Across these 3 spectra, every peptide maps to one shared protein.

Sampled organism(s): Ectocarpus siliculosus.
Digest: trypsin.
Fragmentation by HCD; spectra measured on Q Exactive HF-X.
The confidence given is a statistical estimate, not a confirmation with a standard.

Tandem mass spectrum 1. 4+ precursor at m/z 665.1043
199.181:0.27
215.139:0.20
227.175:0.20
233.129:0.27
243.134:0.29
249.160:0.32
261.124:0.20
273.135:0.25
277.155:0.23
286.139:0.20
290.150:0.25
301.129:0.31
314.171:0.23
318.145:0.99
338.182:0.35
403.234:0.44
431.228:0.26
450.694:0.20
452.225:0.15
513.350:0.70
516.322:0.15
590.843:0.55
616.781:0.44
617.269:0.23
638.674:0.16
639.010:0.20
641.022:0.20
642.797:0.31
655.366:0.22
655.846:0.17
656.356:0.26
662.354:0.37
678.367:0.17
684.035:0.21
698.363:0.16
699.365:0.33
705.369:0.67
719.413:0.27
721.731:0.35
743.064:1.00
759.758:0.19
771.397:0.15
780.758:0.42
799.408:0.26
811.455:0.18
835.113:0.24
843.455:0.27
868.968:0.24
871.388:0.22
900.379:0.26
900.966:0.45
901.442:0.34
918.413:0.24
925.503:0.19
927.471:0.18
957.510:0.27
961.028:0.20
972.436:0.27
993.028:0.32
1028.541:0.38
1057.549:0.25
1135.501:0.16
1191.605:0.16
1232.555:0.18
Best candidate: GPYLLEALDTM[+15.9949]KEPTRPTDKPLR, probability 99%
Matched peaks:
199.181:0.27 = internal LL-CO
215.139:0.20 = internal LE-CO
227.175:0.20 = internal LL
233.129:0.27 = internal PY-CO
243.134:0.29 = internal LE
249.160:0.32 = internal YL-CO
261.124:0.20 = internal PY
273.135:0.25 = ?
277.155:0.23 = internal YL
286.139:0.20 = ?
290.150:0.25 = a3
301.129:0.31 = ?
314.171:0.23 = internal LEA
318.145:0.99 = b3
338.182:0.35 = ?
403.234:0.44 = a4
431.228:0.26 = b4
450.694:0.20 = ?
452.225:0.15 = ?
513.350:0.70 = y4
516.322:0.15 = ?
590.843:0.55 = y10++
616.781:0.44 = ?
617.269:0.23 = ?
638.674:0.16 = y16+++
639.010:0.20 = y16+++ iso1
641.022:0.20 = ?
642.797:0.31 = ?
655.366:0.22 = y11++
655.846:0.17 = ?
656.356:0.26 = ?
662.354:0.37 = y17+++
678.367:0.17 = ?
684.035:0.21 = ?
698.363:0.16 = ?
699.365:0.33 = ?
705.369:0.67 = y18+++
719.413:0.27 = y12++
721.731:0.35 = ?
743.064:1.00 = y19+++
759.758:0.19 = ?
771.397:0.15 = ?
780.758:0.42 = y20+++
799.408:0.26 = ?
811.455:0.18 = y14-CH4SO++
835.113:0.24 = y21+++
843.455:0.27 = y14++
868.968:0.24 = y15-CH4SO++
871.388:0.22 = ?
900.379:0.26 = ?
900.966:0.45 = y15++
901.442:0.34 = ?
918.413:0.24 = ?
925.503:0.19 = ?
927.471:0.18 = ?
957.510:0.27 = y16++
961.028:0.20 = y17-CH4SO++
972.436:0.27 = ?
993.028:0.32 = y17++
1028.541:0.38 = ?
1057.549:0.25 = y18++
1135.501:0.16 = ?
1191.605:0.16 = ?
1232.555:0.18 = ?

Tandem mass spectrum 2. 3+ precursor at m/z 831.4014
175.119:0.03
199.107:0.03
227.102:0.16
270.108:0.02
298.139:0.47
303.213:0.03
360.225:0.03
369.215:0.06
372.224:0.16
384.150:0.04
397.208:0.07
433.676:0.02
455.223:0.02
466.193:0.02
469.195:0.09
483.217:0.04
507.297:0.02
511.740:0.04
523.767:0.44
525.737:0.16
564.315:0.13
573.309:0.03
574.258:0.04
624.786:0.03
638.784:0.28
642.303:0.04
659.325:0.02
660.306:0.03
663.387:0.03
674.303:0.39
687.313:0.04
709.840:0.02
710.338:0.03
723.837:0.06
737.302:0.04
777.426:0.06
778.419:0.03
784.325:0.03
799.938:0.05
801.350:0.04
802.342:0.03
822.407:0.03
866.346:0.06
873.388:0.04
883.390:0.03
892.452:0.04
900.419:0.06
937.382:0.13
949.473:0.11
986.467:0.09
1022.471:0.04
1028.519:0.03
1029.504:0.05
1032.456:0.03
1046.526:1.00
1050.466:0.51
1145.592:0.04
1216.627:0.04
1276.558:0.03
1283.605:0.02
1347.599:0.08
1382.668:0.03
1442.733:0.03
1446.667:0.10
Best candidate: SVEM[+15.9949]HHEALPEAVPGDNVGFNVK, probability 99%
Matched peaks:
175.119:0.03 = ?
199.107:0.03 = internal PE-CO
227.102:0.16 = internal PE
270.108:0.02 = internal PGD
298.139:0.47 = b3-H2O
303.213:0.03 = ?
360.225:0.03 = y3
369.215:0.06 = ?
372.224:0.16 = ?
384.150:0.04 = internal PGDN
397.208:0.07 = internal PEAV
433.676:0.02 = b7++
455.223:0.02 = ?
466.193:0.02 = ?
469.195:0.09 = b8++
483.217:0.04 = internal PGDNV
507.297:0.02 = y4
511.740:0.04 = ?
523.767:0.44 = y10++
525.737:0.16 = b9++
564.315:0.13 = y5
573.309:0.03 = ?
574.258:0.04 = b10++
624.786:0.03 = ?
638.784:0.28 = b11++
642.303:0.04 = ?
659.325:0.02 = ?
660.306:0.03 = ?
663.387:0.03 = y6
674.303:0.39 = b12++
687.313:0.04 = ?
709.840:0.02 = ?
710.338:0.03 = ?
723.837:0.06 = b13++
737.302:0.04 = b6
777.426:0.06 = y7
778.419:0.03 = ?
784.325:0.03 = ?
799.938:0.05 = ?
801.350:0.04 = ?
802.342:0.03 = b7-CH4SO
822.407:0.03 = ?
866.346:0.06 = b7
873.388:0.04 = b8-CH4SO
883.390:0.03 = ?
892.452:0.04 = y8
900.419:0.06 = ?
937.382:0.13 = b8
949.473:0.11 = y9
986.467:0.09 = b9-CH4SO
1022.471:0.04 = a9
1028.519:0.03 = y10-H2O
1029.504:0.05 = y10-NH3
1032.456:0.03 = b9-H2O
1046.526:1.00 = y10
1050.466:0.51 = b9
1145.592:0.04 = y11
1216.627:0.04 = y12
1276.558:0.03 = b11
1283.605:0.02 = b12-CH4SO
1347.599:0.08 = b12
1382.668:0.03 = b13-CH4SO
1442.733:0.03 = y14
1446.667:0.10 = b13

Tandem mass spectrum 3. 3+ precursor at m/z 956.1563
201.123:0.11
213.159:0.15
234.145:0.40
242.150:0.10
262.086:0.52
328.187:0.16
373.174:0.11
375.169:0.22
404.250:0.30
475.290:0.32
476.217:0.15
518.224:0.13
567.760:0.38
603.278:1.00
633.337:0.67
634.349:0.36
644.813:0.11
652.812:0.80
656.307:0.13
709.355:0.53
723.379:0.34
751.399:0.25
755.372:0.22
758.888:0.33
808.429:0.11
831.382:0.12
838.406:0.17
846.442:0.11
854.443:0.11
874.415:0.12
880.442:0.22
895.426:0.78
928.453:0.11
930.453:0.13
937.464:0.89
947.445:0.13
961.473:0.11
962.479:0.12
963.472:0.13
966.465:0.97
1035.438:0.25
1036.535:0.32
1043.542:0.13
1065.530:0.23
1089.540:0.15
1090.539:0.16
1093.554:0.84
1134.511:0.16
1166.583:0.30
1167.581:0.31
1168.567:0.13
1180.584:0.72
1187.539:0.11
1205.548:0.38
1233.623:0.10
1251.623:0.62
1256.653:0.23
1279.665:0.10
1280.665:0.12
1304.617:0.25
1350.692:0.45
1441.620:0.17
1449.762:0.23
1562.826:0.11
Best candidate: NM[+15.9949]ITGTSQADVAVLVVASGVGEFEAGISK, probability 99%
Matched peaks:
201.123:0.11 = internal IS
213.159:0.15 = internal VL
234.145:0.40 = y2
242.150:0.10 = internal AGI
262.086:0.52 = b2
328.187:0.16 = ?
373.174:0.11 = ?
375.169:0.22 = b3
404.250:0.30 = y4
475.290:0.32 = y5
476.217:0.15 = b4
518.224:0.13 = ?
567.760:0.38 = ?
603.278:1.00 = ?
633.337:0.67 = ?
634.349:0.36 = ?
644.813:0.11 = ?
652.812:0.80 = ?
656.307:0.13 = ?
709.355:0.53 = ?
723.379:0.34 = ?
751.399:0.25 = y7
755.372:0.22 = ?
758.888:0.33 = ?
808.429:0.11 = ?
831.382:0.12 = ?
838.406:0.17 = ?
846.442:0.11 = ?
854.443:0.11 = ?
874.415:0.12 = ?
880.442:0.22 = y8
895.426:0.78 = ?
928.453:0.11 = ?
930.453:0.13 = ?
937.464:0.89 = y9
947.445:0.13 = ?
961.473:0.11 = ?
962.479:0.12 = ?
963.472:0.13 = ?
966.465:0.97 = ?
1035.438:0.25 = b10
1036.535:0.32 = y10
1043.542:0.13 = ?
1065.530:0.23 = ?
1089.540:0.15 = ?
1090.539:0.16 = ?
1093.554:0.84 = y11
1134.511:0.16 = b11
1166.583:0.30 = ?
1167.581:0.31 = ?
1168.567:0.13 = ?
1180.584:0.72 = y12
1187.539:0.11 = b12-H2O
1205.548:0.38 = b12
1233.623:0.10 = y13-H2O
1251.623:0.62 = y13
1256.653:0.23 = ?
1279.665:0.10 = ?
1280.665:0.12 = ?
1304.617:0.25 = b13
1350.692:0.45 = y14
1441.620:0.17 = ?
1449.762:0.23 = y15
1562.826:0.11 = ?
Further peaks fit a co-eluting peptide: VDWPSAVVEGGSSGSGLLTVAGDGSYQLR, 3+, precursor 955.47. Ions: b6 (656.307), y6 (723.379), b7 (755.372), y7 (838.406), b8 (854.443), y8 (895.426), y9 (966.465), y10 (1065.530), y11 (1166.583), y12 (1279.665)

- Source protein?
  Elongation factor 1-alpha (EEF1A2, D7FZS6).

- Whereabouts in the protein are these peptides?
  NMITGTSQADVAVLVVASGVGEFEAGISK (101-129), GPYLLEALDTMKEPTRPTDKPLR (213-235), SVEMHHEALPEAVPGDNVGFNVK (279-301).

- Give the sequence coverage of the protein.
  Coverage = 75/440 residues = 17%.